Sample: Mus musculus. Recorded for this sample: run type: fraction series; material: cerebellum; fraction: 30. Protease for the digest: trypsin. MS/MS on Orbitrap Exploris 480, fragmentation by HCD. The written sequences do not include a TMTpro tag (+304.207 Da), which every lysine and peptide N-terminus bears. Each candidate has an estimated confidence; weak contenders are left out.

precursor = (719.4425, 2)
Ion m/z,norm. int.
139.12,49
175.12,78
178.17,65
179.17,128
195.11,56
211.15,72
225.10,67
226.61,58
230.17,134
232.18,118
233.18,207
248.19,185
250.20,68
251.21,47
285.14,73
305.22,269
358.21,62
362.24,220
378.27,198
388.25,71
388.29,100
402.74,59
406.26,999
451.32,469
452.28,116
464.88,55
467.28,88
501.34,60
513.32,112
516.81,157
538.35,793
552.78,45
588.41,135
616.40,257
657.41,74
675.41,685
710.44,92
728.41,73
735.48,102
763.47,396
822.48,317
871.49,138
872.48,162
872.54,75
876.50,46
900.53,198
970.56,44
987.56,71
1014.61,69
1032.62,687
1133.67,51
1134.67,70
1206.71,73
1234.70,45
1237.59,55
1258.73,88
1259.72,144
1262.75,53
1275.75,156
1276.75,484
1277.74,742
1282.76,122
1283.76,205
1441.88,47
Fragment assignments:
- 451.32: y_1+
- 538.35: y_2+
- 675.41: y_3+
- 822.48: y_4+
- 1032.62: y_6+
- 516.81: y_6++
- 406.26: b_1+
- 616.40: b_3+
- 763.47: b_4+
- 900.53: b_5+
- 987.56: b_6+
- 657.41: y_3-H2O+
- 402.74: y_4-H2O++
- 1014.61: y_6-H2O+
- 378.27: a_1+
- 588.41: a_3+
- 735.48: a_4+
- 872.54: a_5+
- 710.44: precursor-H2O++
- 211.15: internal PL
- 225.10: internal HS
- 285.14: internal FH
- 358.21: internal PLF
- 305.22: cleaved tag
Match: TPLFHSK
Match confidence: fairly confident
PTMs: only the fixed ones; Mass error: +4.7 ppm; Explained intensity: 57%; Bond coverage: 5 of 6; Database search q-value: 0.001; Species: Mus musculus; Residues the ladder does not order: P2-L3